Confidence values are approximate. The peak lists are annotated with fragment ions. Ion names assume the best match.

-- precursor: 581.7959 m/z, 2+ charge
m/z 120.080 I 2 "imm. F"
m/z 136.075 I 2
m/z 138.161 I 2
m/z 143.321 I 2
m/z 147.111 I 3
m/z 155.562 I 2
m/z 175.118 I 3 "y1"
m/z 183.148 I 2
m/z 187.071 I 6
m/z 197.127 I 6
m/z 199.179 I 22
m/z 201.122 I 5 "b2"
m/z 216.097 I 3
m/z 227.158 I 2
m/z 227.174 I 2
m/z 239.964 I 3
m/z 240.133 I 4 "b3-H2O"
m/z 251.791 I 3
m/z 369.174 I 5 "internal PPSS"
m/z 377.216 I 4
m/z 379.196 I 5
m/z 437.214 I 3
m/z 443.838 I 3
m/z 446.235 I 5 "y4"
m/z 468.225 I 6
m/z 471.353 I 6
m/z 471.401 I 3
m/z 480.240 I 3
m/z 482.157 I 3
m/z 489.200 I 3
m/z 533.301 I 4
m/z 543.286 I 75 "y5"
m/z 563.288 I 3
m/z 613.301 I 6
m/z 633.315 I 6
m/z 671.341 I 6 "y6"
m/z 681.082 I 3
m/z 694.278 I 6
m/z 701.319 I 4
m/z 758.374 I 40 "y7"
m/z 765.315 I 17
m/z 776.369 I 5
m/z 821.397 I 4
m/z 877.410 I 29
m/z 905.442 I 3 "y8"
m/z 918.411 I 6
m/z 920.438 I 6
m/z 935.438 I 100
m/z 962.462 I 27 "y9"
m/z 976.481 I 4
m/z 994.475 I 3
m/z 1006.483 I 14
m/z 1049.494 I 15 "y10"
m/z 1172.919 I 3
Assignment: LSGFSQPPSSR (prob. 0.99)
Precursor mass error: -0.5 ppm; Explained intensity: 37%; Bond coverage: 8 of 10; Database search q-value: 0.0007; Observed mass: 1161.577 Da; Residues whose order the peaks leave open: P8-S10

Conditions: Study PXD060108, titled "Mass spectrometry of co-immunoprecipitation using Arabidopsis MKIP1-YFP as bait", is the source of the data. The biological material was derived from Arabidopsis thaliana. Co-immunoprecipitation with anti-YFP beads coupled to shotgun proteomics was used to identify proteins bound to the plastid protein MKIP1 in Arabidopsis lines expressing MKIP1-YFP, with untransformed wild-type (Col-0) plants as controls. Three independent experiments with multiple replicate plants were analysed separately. Conditions of this sample: strain: Col-0; extract: anti-YFP co-immunoprecipitate. Protease: trypsin. MS used: Q Exactive. Fragment peaks have been charge-reduced to 1+ wherever their charge could be determined.